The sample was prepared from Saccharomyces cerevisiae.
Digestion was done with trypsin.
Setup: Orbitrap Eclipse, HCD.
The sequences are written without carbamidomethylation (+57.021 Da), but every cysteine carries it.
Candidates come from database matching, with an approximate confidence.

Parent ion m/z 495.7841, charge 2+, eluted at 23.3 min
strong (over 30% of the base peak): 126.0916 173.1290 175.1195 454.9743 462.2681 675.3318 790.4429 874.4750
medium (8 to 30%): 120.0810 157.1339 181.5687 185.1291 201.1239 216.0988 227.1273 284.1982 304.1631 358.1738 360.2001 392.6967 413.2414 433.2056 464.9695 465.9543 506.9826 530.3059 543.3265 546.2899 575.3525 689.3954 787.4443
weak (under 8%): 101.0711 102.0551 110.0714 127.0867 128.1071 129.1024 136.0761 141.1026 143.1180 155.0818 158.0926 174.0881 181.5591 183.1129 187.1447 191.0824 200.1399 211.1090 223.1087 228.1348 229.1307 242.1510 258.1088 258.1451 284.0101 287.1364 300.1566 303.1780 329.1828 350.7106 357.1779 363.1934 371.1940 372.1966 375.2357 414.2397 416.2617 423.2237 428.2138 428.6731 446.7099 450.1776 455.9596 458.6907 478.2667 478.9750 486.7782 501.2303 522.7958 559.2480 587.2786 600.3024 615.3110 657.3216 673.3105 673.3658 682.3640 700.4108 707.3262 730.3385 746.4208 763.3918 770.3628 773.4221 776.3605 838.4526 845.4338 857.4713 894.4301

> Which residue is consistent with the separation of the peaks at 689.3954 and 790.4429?
The spacing comes out at 101.0475. That corresponds to threonine (T), residue mass 101.0477.

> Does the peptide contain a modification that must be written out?
No modification to report.

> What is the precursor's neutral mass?
The neutral mass is 989.554 Da, from (m/z − 1.00728) × 2.

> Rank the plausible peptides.
TVTNISTVR
Confidence in the match: secure

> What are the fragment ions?
790.4429 is y7, 173.1290 is a2, 175.1195 is y1, 462.2681 is y4, 201.1239 is b2, 689.3954 is y6, 575.3525 is y5, 158.0926 is y1-NH3, 375.2357 is y3, 773.4221 is y7-NH3, 486.7782 is p-H2O^2, 183.1129 is b2-H2O, 329.1828 is int. TNI

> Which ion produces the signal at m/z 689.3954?
m/z 689.3954, ion y6, the last 6 residues (NISTVR), charge 1+.